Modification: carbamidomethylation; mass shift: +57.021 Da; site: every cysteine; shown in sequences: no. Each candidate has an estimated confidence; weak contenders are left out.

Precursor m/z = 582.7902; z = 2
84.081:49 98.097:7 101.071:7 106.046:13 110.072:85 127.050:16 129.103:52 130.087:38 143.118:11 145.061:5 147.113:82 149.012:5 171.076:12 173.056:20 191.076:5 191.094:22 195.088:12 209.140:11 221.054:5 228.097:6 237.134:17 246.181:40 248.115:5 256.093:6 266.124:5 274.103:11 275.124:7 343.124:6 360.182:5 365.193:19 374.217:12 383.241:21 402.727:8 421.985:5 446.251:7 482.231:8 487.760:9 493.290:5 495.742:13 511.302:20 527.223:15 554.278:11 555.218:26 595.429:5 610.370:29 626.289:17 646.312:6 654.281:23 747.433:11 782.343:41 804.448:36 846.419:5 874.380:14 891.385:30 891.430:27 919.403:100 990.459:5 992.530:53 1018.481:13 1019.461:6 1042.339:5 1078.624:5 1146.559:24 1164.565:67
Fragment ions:
147.113: y1
246.181: y2
383.241: y3
511.302: y4
610.370: y5
747.433: y6
374.217: y6²⁺
804.448: y7
402.727: y7²⁺
446.251: y8²⁺
992.530: y9
554.278: y10²⁺
173.056: b2
274.103: b3
555.218: b6
654.281: b7
782.343: b8
919.403: b9
1018.481: b10
129.103: y1-H2O
130.087: y1-NH3
493.290: y4-H2O
487.760: y9-H2O²⁺
256.093: b3-H2O
343.124: b4-H2O
145.061: a2
527.223: a6
626.289: a7
195.088: internal GH
209.140: internal HV-CO
237.134: internal HV
266.124: internal QH
365.193: internal HVQ
84.081: immonium K-NH3
101.071: immonium Q
110.072: immonium H
Assignment: GDTSGHVQHVK, very strong, 99%
PTMs: none | Formula: C48H77N17O17 | Precursor mass error: -2.1 ppm | Source protein: Phosphoribosyl-AMP cyclohydrolase (hisI, A0ABY3ZDQ1) | Organism: Streptomyces rimosus | Measured neutral mass: 1163.566 Da | Order not fixed by the main ion series: none

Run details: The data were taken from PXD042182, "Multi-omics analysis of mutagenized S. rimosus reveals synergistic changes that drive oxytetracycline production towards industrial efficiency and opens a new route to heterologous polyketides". Sample from Streptomyces rimosus subsp. rimosus. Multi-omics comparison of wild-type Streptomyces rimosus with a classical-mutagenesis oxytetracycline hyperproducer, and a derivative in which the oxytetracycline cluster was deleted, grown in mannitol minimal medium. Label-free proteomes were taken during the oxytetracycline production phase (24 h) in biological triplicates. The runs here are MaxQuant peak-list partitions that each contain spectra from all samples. Sample details: material: cells. Digest: trypsin. Data acquired on Q Exactive HF. Peaks come from MaxQuant's processed lists, in which most multiply charged fragments are given as 1+.